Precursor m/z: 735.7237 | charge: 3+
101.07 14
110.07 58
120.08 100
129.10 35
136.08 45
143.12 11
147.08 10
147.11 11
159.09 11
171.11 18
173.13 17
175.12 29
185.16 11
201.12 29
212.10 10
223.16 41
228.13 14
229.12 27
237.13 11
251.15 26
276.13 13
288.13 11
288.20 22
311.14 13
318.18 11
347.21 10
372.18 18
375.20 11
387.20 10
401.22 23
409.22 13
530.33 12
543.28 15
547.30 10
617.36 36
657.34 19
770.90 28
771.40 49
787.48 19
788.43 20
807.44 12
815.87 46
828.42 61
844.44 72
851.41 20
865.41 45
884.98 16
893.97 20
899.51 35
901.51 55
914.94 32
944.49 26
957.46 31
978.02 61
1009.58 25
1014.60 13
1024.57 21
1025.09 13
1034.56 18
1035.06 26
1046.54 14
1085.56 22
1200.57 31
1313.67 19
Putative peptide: LGFTVFAGVLDKEGPGAEELR, probability 99%
Modified residues: none
Calculated mass: 2204.1477 Da
Intensity explained: 42%
Bonds covered: 14 of 20
From protein: Estradiol 17-beta-dehydrogenase 2 (Hsd17b2, P51658)
Position in protein: 106-126
Precursor neutral mass: 2204.149 Da
Order not fixed by the main ion series: A7-V9, P15-E19
Peaks accounted for:
- 120.08: Imm-F
- 844.44: y16++
- 828.42: y8
- 771.40: y7
- 1200.57: y11
- 957.46: y9
- 175.12: y1
- 770.90: y15++
- 944.49: y18++
- 401.22: b4-H2O
- 1085.56: y10
- 288.20: y2
- 893.97: y17++
- 1313.67: y12
- 657.34: y12++
- 171.11: b2
- 372.18: internal EEL
- 543.28: y10++
- 1046.54: y20++
- 228.13: internal AGV
- 276.13: internal FAG
- 318.18: b3
- 375.20: internal VFAG
- 143.12: a2
- 212.10: internal GPG

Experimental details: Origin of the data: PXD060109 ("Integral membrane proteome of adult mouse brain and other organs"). Source species: Mus musculus. Recorded for this sample: genotype: wild type; material: intestine; extract: integral membrane fraction (carbonate-extracted); time: adult. The sample was digested using trypsin.